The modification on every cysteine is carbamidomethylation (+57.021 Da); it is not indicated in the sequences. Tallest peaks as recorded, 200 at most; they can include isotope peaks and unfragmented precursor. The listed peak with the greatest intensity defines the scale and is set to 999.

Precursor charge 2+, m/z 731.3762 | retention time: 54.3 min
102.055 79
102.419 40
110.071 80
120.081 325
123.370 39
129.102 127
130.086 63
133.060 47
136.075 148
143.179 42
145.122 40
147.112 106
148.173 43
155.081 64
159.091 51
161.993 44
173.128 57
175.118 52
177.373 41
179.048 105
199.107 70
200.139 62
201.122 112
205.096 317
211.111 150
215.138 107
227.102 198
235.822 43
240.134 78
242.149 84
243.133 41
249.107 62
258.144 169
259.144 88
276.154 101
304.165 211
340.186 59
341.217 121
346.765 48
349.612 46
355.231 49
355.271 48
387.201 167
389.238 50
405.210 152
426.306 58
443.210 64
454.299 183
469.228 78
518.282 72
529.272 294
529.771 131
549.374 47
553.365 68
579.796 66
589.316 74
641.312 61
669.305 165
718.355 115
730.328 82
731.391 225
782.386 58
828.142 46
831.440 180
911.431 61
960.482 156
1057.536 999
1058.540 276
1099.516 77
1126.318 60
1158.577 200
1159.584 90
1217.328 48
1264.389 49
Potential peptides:
  FGVTPEIEAEIEK (almost certain)
PTMs: none
Precursor mass error: -1.4 ppm
Backbone bonds with an ion: 11 of 12
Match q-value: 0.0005
Neutral mass: 1460.738 Da
Cleavage: one end was not made by the enzyme
Peak identities:
mz,ion
147.112,y1
276.154,y2
389.238,y3
518.282,y4
589.316,y5
718.355,y6
831.440,y7
960.482,y8
1057.536,y9
529.272,y9^2+
1158.577,y10
579.796,y10^2+
205.096,b2
304.165,b3
405.210,b4
129.102,y1-H2O
130.086,y1-NH3
258.144,y2-H2O
387.201,b4-H2O
173.128,int VT-CO
199.107,int TP
201.122,int VT
215.138,int EI-CO
227.102,int PE
243.133,int EI
340.186,int PEI
443.210,int EIEA
469.228,int PEIE
669.305,int PEIEAE
102.055,imm. E
120.081,imm. F
529.771,y9^2+ isotope
1058.540,y9 isotope
1159.584,y10 isotope

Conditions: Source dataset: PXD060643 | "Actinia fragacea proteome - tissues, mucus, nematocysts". Species sampled: Actinia fragacea. Conditions of this sample: extract: SDT buffer protein extract, trypsin digest. Protein digestion was performed with trypsin. Spectra from Q Exactive HF.